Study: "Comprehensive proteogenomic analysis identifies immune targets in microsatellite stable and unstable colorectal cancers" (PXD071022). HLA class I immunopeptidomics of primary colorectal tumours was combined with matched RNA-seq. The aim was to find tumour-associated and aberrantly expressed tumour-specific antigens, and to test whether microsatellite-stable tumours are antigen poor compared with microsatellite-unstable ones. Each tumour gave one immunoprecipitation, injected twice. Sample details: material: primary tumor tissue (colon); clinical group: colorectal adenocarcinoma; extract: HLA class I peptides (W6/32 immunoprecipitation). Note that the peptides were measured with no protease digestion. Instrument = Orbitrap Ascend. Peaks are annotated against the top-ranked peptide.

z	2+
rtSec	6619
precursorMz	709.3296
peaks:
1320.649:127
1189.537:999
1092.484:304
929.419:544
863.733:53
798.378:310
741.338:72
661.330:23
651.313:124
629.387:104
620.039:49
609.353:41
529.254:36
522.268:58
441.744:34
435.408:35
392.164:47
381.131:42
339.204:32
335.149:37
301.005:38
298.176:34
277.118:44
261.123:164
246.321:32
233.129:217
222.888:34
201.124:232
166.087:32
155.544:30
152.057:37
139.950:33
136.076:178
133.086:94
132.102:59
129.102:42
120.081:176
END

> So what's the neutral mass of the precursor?
Using (m/z − 1.00728) × 2, the mass is 1416.645 Da.

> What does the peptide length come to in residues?
Its length is 11 residues.

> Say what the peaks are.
{"immonium F": 120.081, "immonium Y": 136.076, "y1": 166.087, "a2": 201.124, "internal PY-28": 233.129, "internal PY": 261.123, "y2-18": 277.118, "a3": 298.176, "internal PYM": 392.164, "y4": 522.268, "y5": 651.313, "y6": 798.378, "y7": 929.419, "y8": 1092.484, "y9": 1189.537}

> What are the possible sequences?
DIPYMFEAREF (very strong, 99%)

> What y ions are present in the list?
y1, y4, y5, y6, y7, y8 and y9.

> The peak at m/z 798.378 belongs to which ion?
The m/z 798.378 peak is y6, meaning the last 6 residues (FEAREF), charge 1+.